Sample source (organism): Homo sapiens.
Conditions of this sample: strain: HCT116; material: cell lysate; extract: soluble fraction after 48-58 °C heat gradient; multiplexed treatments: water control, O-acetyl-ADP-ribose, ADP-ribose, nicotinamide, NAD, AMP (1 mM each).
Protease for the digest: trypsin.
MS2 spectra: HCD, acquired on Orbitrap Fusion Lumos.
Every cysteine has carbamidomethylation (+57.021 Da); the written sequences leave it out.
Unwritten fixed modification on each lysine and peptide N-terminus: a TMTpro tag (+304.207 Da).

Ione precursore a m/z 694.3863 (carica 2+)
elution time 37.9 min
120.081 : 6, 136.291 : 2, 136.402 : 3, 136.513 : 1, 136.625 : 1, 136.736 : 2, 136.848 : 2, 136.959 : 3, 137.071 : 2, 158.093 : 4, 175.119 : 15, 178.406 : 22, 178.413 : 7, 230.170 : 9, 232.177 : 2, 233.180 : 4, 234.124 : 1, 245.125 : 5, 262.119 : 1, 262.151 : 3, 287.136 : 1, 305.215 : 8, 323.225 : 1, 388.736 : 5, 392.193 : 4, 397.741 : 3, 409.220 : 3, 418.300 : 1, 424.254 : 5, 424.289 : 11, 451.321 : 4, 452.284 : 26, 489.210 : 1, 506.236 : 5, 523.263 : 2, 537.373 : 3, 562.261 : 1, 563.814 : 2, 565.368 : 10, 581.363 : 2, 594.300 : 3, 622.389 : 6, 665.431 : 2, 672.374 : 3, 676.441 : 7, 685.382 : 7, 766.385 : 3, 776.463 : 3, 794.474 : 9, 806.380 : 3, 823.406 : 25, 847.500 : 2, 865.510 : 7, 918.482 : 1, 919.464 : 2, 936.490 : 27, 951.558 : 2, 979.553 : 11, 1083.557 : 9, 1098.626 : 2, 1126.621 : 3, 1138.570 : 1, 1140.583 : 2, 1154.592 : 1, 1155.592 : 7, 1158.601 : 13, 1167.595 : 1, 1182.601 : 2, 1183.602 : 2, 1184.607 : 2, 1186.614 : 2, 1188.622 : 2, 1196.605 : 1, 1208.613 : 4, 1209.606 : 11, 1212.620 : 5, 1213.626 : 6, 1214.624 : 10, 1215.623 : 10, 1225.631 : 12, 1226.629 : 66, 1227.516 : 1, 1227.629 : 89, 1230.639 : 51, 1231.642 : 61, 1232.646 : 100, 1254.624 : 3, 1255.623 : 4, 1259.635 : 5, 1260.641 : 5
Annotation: [(936.490, "y9"), (452.284, "b1"), (823.406, "y8"), (175.119, "y1"), (424.289, "a1"), (979.553, "b7"), (565.368, "b2"), (794.474, "b5"), (305.215, "intact tag"), (685.382, "p-18^2+"), (865.510, "b6"), (622.389, "b3"), (120.081, "imm. F"), (245.125, "y2-17"), (506.236, "y4-17"), (158.093, "y1-17"), (392.193, "y3-17"), (594.300, "y5"), (1126.621, "b8"), (766.385, "y7"), (537.373, "a2"), (409.220, "y3"), (806.380, "y8-17"), (776.463, "b5-18"), (262.151, "y2"), (919.464, "y9-17"), (847.500, "b6-18"), (523.263, "y4"), (951.558, "a7"), (1098.626, "a8"), (287.136, "int TAN"), (918.482, "y9-18")]
Call: FIGATANFSR
Reliability: 99%
Monoisotopic mass: 1386.7580 Da | Precursor mass error: +0.0 ppm | Intensity explained: 27% | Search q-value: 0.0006 | Source protein: Ribonuclease H2 subunit C (RNASEH2C, Q8TDP1) | Location: 119-128 | Residues whose order the peaks leave open: A4-T5